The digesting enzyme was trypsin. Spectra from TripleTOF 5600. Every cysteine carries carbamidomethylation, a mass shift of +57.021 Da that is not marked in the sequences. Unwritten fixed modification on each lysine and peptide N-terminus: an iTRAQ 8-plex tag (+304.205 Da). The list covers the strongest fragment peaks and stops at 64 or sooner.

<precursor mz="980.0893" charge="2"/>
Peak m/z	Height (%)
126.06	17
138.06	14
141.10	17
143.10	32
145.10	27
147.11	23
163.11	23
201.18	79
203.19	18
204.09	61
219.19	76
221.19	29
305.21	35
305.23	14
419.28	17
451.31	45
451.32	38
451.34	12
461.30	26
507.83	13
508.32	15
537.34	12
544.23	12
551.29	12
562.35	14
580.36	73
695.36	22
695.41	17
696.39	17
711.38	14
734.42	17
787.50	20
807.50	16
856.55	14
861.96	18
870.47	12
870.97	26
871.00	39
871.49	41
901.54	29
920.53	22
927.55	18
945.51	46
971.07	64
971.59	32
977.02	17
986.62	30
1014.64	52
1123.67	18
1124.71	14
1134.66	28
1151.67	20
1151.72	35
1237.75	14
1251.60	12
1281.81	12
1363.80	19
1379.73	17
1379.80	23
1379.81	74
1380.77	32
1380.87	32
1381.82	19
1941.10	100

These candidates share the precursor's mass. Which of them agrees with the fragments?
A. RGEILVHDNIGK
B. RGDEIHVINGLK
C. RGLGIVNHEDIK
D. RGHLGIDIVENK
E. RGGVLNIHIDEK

Option: E; peptide: RGGVLNIHIDEK.

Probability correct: 0.99
Annotation:
m/z 451.32: y_1
m/z 562.35: y_2-H2O
m/z 580.36: y_2
m/z 787.50: b_5
m/z 901.54: b_6
m/z 945.51: y_5
m/z 971.07: p-H2O++
m/z 971.59: p-NH3++
m/z 1014.64: b_7
m/z 1134.66: b_8-NH3
m/z 1151.72: b_8
m/z 1379.81: b_10